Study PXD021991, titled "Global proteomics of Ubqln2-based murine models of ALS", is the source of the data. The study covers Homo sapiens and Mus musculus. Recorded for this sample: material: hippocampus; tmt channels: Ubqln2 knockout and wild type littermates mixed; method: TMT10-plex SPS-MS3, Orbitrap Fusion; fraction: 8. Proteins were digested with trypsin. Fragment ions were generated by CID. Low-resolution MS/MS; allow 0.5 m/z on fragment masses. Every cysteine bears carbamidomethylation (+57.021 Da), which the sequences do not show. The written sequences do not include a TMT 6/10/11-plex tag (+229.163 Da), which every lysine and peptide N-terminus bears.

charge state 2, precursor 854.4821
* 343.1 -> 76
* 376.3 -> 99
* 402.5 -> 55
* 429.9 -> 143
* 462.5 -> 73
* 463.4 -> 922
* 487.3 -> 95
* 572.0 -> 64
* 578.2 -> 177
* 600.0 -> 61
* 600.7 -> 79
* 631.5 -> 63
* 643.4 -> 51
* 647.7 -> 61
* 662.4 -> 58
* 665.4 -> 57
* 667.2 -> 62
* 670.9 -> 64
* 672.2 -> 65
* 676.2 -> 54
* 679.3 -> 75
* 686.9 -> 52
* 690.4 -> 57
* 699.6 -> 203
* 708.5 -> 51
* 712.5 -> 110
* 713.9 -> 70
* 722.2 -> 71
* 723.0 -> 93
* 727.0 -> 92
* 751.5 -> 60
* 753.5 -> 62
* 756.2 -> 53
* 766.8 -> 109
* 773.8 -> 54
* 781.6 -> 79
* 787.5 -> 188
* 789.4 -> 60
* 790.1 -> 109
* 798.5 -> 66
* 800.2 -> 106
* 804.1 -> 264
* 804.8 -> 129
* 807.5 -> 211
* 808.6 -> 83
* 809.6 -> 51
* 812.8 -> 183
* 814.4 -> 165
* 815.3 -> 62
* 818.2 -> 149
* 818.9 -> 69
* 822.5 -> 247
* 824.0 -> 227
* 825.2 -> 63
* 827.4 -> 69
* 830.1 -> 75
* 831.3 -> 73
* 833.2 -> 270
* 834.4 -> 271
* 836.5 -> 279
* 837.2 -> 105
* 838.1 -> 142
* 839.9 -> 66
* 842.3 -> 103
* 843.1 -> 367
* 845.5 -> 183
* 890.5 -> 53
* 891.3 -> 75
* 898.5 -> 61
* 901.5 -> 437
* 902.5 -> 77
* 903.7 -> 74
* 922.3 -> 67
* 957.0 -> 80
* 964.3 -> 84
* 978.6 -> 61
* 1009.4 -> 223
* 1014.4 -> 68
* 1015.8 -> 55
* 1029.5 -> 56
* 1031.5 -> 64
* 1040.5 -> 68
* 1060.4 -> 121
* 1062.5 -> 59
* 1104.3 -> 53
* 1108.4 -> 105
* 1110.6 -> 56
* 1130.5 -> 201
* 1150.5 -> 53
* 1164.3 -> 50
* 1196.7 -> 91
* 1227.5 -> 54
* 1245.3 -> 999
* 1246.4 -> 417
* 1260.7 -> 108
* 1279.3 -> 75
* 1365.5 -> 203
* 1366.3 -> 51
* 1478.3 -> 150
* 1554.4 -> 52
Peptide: LSGIVSDQTN[+0.9840]SK [99%]
Calculated monoisotopic mass: 1706.9456 Da; Precursor mass error: +2.4 ppm; Share of listed intensity explained: 39%; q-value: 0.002; Species: Mus musculus; Neutral mass: 1706.950 Da
Fragment matches: 343.1: b(1)+, 376.3: y(1)+, 463.4: y(2)+, 487.3: b(3)+, 578.2: y(3)+, 679.3: y(4)+, 789.4: y(5)-H2O+, 807.5: y(5)+, 808.6: y(5)+ iso1, 845.5: precursor-H2O++, 901.5: b(7)+, 902.5: b(7)+ iso1, 922.3: y(6)+, 1009.4: y(7)+, 1029.5: b(8)+, 1108.4: y(8)+, 1130.5: b(9)+, 1227.5: b(10)-H2O+, 1245.3: b(10)+, 1246.4: b(10)+ iso1, 1260.7: y(10)-H2O+, 1365.5: y(11)+, 1366.3: y(11)+ iso1